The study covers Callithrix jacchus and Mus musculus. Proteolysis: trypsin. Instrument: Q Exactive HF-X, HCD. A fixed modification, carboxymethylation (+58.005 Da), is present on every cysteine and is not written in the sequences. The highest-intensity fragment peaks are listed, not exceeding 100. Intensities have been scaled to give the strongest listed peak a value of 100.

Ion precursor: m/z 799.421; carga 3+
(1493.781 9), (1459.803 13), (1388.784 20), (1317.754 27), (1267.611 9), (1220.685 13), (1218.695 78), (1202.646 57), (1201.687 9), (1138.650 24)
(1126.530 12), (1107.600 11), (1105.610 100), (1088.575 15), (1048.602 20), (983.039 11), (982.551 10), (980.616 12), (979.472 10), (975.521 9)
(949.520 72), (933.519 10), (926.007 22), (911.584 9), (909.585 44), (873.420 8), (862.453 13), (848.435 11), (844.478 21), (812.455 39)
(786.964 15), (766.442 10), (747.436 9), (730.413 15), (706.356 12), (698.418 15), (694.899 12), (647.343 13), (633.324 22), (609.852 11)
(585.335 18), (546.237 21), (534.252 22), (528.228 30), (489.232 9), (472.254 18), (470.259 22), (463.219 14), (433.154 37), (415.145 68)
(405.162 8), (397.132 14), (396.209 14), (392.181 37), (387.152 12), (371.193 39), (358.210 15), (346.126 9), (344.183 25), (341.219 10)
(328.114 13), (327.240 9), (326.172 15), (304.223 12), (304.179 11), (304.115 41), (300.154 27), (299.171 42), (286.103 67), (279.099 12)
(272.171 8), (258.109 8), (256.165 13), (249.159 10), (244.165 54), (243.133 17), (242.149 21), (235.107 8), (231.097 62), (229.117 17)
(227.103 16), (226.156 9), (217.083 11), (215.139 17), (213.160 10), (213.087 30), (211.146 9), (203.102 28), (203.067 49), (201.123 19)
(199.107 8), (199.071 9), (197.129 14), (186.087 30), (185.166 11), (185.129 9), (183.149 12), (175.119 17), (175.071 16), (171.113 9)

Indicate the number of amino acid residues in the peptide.
The peptide has 22 residues.

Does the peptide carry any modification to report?
No.

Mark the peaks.
internal-AV	171.11
a(2)	175.07
internal-LA	185.13
internal-VL-28	185.17
internal-DT-18	199.07
internal-DL-28	201.12
b(2)	203.07
internal-TE-28	203.10
internal-TE-18	213.09
internal-VL	213.16
internal-EL-28	215.14
internal-DT	217.08
y(2)-18	226.16
internal-DL	229.12
internal-TE	231.10
internal-AAV	242.15
internal-EL	243.13
y(2)	244.17
internal-LAA	256.17
internal-YD	279.10
b(3)-18	286.10
internal-DLA	300.15
b(3)	304.12
internal-TEL-18	326.17
internal-DTE-18	328.11
internal-NLL	341.22
internal-TEL	344.18
internal-DTE	346.13
y(3)	358.21
internal-DLAA	371.19
internal-LYD	392.18
a(4)	405.16
b(4)-18	415.15
b(4)	433.15
internal-YDLA	463.22
y(4)	472.25
b(5)-18	528.23
b(5)	546.24
y(5)	585.34
y(11)^2+	609.85
y(13)^2+	694.90
y(6)	698.42
y(14)^2+	730.41
y(15)^2+	786.96
y(7)	812.46
y(16)^2+	844.48
y(17)^2+	926.01
y(8)	949.52
y(18)^2+	982.55
y(9)	1048.60
y(10)-17	1088.58
y(10)	1105.61
y(11)-17	1201.69
y(11)	1218.70
y(12)	1317.75
y(13)	1388.78

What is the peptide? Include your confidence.
SDTELYDLAAVLGVHNLLNNPK
Est. probability: 99%

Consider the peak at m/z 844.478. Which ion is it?
The signal at m/z 844.478 is annotated y(16)^2+: the last 16 residues (DLAAVLGVHNLLNNPK), charge 2+.

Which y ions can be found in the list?
y2, y3, y4, y5, y6, y7, y8, y9, y10, y11, y12, y13, y14, y15, y16, y17 and y18.